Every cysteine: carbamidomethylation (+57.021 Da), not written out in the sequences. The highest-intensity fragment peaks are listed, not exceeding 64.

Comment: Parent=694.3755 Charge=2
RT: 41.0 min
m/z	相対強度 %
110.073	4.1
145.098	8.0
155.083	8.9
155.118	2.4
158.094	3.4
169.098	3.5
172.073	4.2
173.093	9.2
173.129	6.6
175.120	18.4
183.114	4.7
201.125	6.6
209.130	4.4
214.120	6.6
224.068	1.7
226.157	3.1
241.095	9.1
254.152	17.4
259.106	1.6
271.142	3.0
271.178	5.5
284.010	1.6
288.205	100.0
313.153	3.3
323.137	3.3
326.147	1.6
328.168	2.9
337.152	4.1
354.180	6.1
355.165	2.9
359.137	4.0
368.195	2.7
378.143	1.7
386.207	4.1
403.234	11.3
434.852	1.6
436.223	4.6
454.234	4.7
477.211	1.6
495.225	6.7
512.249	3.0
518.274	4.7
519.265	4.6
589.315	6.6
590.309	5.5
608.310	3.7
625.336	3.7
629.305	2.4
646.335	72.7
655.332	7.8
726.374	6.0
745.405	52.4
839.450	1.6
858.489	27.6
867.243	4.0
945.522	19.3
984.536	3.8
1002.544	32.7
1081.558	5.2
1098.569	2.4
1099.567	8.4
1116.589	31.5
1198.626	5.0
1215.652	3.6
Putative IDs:
1. ATVNGSLVGWDLR (almost certain)
PTMs: none
Elemental formula: C61H98N18O19
Matched intensity: 82%
Protein's organism: Homo sapiens
Residues the ladder does not order: A1-T2
Explained peaks:
y1	175.120
y2	288.205
y3	403.234
y4	589.315
y5	646.335
y6	745.405
y7	858.489
y8	945.522
y9	1002.544
y10	1116.589
y11	1215.652
b2	173.093
b4	386.207
y1-NH3	158.094
y2-NH3	271.178
y5-NH3	629.305
y9-H2O	984.536
y10-H2O	1098.569
y10-NH3	1099.567
y11-NH3	1198.626
b2-H2O	155.083
b3-H2O	254.152
b4-H2O	368.195
b6-H2O	512.249
b7-H2O	625.336
a2	145.098
internal-NG	172.073
internal-TV-CO	173.129
internal-TV-H2O	183.114
internal-TV	201.125
internal-VN	214.120
internal-NGS-H2O	241.095
internal-NGS	259.106
internal-VNG	271.142
internal-GWD	359.137

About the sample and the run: Species sampled: Homo sapiens. The fragments were produced by HCD.